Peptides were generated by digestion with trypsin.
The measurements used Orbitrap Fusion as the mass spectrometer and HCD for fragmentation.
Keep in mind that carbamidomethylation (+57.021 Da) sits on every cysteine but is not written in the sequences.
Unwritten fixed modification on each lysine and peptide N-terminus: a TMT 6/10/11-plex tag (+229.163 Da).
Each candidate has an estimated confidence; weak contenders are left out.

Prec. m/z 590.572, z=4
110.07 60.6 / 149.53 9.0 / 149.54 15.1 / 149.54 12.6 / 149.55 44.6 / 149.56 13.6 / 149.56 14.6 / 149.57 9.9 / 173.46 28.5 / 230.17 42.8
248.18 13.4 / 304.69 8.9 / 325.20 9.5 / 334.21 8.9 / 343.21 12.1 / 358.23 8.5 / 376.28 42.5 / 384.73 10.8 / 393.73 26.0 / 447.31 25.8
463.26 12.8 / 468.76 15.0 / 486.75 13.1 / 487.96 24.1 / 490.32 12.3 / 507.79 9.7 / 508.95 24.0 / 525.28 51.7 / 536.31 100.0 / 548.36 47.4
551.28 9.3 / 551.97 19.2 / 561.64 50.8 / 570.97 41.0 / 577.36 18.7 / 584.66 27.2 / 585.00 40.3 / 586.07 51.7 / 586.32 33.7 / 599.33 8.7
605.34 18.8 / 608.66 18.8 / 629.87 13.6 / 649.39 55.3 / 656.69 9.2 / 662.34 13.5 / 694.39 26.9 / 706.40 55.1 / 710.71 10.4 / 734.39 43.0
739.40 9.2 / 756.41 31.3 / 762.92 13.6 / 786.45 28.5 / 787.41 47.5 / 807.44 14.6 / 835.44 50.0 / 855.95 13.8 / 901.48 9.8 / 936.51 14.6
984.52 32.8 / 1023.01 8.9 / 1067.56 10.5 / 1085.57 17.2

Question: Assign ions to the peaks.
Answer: 110.07 immonium H | 230.17 intact tag | 325.20 y3(2+) | 376.28 y1 | 393.73 y4(2+) | 463.26 y7(3+) | 486.75 b6(2+) | 508.95 y8(3+) | 525.28 b9(3+) | 536.31 y2 | 551.28 b7(2+) | 551.97 y9(3+) | 570.97 b10(3+) | 577.36 b3 | 586.07 p-H2O(4+) | 586.32 p-NH3(4+) | 608.66 b11(3+) | 629.87 y6(2+) | 649.39 y3 | 694.39 y7(2+) | 706.40 b4 | 739.40 int. HEKD | 762.92 y8(2+) | 786.45 y4 | 787.41 b9(2+) | 807.44 a5 | 835.44 b5 | 855.95 b10(2+) | 901.48 y5

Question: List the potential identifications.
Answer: YALEEHEKDHLCK
Confidence: 99%
Alternative assignments: none
Another precursor seems to contribute: QSPVDIDTHTAK (3+, m/z 590.67): 447.31 y2 | 548.36 y3 | 756.41 b5 | 984.52 b7 | 1085.57 b8